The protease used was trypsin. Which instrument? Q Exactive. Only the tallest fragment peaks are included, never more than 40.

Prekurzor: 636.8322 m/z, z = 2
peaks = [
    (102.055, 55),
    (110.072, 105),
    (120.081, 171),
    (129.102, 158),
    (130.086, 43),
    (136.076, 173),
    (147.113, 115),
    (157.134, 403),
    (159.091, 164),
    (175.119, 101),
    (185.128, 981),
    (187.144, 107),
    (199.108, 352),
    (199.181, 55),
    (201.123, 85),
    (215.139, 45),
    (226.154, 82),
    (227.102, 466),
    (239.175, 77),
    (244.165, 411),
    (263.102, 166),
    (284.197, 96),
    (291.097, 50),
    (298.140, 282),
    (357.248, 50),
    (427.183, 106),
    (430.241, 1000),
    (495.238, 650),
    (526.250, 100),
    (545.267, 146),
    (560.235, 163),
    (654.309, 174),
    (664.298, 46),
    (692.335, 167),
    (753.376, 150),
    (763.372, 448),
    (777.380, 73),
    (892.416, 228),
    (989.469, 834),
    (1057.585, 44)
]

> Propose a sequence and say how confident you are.
ALVPEAFDPTGR (confidence 99%)

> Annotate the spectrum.
Imm-E (102.055) | Imm-F (120.081) | a2 (157.134) | y1 (175.119) | b2 (185.128) | int(PT) (199.108) | int(PE) (227.102) | int(FD) (263.102) | b3 (284.197) | int(PEA) (298.140) | y4 (430.241) | y9^2 (495.238) | y5 (545.267) | int(PEAFD) (560.235) | y6 (692.335) | y7 (763.372) | y8 (892.416) | y9 (989.469)

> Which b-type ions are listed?
b2 and b3.